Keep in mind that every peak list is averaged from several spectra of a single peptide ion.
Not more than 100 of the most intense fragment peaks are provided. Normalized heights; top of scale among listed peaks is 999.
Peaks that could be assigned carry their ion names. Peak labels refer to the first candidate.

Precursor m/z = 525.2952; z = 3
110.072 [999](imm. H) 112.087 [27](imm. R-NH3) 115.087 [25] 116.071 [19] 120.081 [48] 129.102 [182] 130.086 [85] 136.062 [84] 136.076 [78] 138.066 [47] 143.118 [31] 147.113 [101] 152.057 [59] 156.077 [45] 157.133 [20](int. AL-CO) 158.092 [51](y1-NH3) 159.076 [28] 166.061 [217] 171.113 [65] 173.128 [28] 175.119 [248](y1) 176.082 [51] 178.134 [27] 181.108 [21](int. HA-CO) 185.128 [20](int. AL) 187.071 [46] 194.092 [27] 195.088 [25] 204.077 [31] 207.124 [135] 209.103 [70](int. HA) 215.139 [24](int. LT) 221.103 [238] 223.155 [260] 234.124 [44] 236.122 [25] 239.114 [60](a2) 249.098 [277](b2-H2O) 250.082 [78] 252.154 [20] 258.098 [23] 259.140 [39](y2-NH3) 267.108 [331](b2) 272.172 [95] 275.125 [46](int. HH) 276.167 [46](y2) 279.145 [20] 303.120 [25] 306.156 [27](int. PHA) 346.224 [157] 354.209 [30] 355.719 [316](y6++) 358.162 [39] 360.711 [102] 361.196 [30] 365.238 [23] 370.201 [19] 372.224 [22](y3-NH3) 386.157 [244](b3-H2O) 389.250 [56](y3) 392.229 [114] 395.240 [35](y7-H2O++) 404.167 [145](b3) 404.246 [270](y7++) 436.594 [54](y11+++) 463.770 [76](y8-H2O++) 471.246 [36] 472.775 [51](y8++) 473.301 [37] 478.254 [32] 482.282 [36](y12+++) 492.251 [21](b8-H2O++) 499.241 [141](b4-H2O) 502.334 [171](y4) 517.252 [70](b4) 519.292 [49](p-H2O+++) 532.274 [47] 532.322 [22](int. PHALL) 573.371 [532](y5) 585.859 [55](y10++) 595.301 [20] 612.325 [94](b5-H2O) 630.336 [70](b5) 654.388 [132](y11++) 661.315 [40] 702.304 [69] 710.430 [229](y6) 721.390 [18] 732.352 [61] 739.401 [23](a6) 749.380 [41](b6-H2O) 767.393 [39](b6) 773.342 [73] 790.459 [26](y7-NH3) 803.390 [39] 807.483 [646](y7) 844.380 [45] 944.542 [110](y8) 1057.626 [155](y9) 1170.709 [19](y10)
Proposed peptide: EHHILHPHALLTR
Est. probability: 0.99
Competing matches: none in contention
Formula: C71H112N24O17 | Explained intensity: 65% | Backbone bonds with an ion: 12 of 12 | Source protein: Homoserine O-succinyltransferase (metAS, P07623) | Protein positions: 169-181 | Taxon: Escherichia coli

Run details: Organism(s): Escherichia coli. Peptide fragmentation: HCD.